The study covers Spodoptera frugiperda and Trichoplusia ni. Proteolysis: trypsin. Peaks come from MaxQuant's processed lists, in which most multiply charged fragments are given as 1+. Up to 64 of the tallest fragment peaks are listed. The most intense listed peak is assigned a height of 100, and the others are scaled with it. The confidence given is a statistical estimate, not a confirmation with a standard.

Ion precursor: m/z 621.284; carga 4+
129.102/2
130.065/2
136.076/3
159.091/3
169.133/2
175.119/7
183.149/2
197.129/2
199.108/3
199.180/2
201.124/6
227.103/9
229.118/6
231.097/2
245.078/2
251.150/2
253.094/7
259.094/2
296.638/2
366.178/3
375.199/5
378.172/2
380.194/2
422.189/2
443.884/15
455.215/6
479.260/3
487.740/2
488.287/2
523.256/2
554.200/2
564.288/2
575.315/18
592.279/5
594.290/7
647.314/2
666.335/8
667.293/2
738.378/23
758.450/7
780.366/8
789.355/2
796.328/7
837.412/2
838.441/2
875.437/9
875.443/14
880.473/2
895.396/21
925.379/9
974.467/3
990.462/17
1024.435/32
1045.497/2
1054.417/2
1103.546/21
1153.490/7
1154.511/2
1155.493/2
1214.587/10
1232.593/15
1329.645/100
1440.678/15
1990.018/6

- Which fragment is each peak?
  y1 +R = 175.12, y3 +AE = 375.20, y4 +I = 488.29, y5 +S = 575.32, y6 +Y = 738.38, y7 +H = 875.44, y8 +D = 990.46, y9 +L = 1103.55, y10 +E = 1232.59, y11 +P = 1329.65, y11+++ = 443.88, b2 +VE = 229.12, b4 +LH = 479.26, b5 +D = 594.29, b6 +W = 780.37, b7 +D = 895.40, b8 +E = 1024.44, b9 +E = 1153.49, b19++ = 1154.51, y10-H2O = 1214.59, y12-H2O = 1440.68, a2 = 201.12, int. EP-CO = 199.11, int. EP = 227.10, int. EE-CO = 231.10, int. DE = 245.08, int. LH = 251.15, int. HD = 253.09, int. EE = 259.09, int. LHD = 366.18, int. ELH = 380.19, int. PELD = 455.22, int. HDWD = 554.20, immonium Y = 136.08, immonium W = 159.09

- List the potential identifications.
  VELHDWDEEPELDHYSIAER
Est. probability: 99%

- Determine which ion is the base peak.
  It is y11 at m/z 1329.645: the last 11 residues (PELDHYSIAER), charge 1+.